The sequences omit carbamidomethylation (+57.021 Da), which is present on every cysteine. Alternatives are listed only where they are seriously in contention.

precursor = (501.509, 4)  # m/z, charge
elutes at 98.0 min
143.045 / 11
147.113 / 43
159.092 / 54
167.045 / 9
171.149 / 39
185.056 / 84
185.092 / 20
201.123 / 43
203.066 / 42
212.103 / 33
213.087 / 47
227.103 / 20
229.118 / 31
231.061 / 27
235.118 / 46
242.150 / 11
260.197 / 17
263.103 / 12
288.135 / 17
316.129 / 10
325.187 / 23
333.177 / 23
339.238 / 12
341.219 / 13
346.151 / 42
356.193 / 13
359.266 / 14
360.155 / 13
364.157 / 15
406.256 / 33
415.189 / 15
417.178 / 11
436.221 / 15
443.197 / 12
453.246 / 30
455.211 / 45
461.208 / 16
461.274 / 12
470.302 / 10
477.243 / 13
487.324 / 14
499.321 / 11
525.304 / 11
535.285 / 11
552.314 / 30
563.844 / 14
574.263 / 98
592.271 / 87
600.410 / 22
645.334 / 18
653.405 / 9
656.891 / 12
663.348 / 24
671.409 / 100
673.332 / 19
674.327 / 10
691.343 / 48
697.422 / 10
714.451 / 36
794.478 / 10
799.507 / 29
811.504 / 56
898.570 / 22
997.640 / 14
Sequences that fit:
* DDPDFTWEVVKPLKGEK	firm, 99%
Mods: none
Formula: C92H139N21O29
Calculated mass: 2002.0048 Da
Share of listed intensity explained: 27%
Bond coverage: 10 of 16
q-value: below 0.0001
Protein match: S-adenosylmethionine synthase (LOC100787994, I1MHR0)
Position in protein: 376-392
Neutral mass: 2002.007 Da
Stretches of unproven order: P3-T6, P12-L13, G15-E16
Ions assigned:
* 147.113 = y(1)
* 159.092 = Imm-W
* 203.066 = a(2)
* 231.061 = b(2)
* 333.177 = y(3)
* 339.238 = internal KPL
* 360.155 = internal PDF
* 417.178 = internal TWE
* 461.274 = y(4)
* 499.321 = y(9)++
* 525.304 = internal PLKGE
* 563.844 = y(10)++
* 653.405 = y(6)-H2O
* 656.891 = y(11)++
* 671.409 = y(6)
* 799.507 = y(7)
* 898.570 = y(8)
* 997.640 = y(9)

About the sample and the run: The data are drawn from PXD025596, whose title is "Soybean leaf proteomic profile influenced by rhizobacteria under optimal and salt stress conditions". The sample was obtained from Glycine max. Sample details: material: leaf; setting: growth chamber, vermiculite; time: 28 days after planting. Cleavage enzyme: trypsin. Spectrometer: Q Exactive HF.